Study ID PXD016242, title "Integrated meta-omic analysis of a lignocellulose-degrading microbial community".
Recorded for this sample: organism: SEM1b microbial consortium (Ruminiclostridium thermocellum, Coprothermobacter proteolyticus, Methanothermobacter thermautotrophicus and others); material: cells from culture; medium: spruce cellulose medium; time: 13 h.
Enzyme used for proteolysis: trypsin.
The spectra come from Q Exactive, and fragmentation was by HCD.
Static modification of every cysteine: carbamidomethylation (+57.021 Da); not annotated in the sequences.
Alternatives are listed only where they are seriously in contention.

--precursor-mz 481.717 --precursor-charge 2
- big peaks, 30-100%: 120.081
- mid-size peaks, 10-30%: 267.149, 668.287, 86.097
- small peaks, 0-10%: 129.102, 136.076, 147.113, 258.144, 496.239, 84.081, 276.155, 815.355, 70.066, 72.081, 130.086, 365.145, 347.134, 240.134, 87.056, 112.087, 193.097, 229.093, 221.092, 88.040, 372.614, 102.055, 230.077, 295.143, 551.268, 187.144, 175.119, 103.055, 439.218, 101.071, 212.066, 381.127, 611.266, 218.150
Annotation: imm(K-NH3) (84.081) | imm(D) (88.040) | imm(E) (102.055) | imm(F) (120.081) | y1-H2O (129.102) | y1-NH3 (130.086) | imm(Y) (136.076) | y1 (147.113) | internal-GY-CO (193.097) | internal-GY (221.092) | internal-GDG (230.077) | y2-H2O (258.144) | a2 (267.149) | y2 (276.155) | b2 (295.143) | y3 (439.218) | y4 (496.239) | y5 (611.266) | y6 (668.287) | y7 (815.355)
Top hit: FFGDGYEK [very high, 99%]
Formula: C46H59N9O14; Theoretical neutral mass: 961.4181 Da; Bonds covered: 7 of 7; Organism: Methanothermobacter thermautotrophicus; Precursor neutral mass: 961.419 Da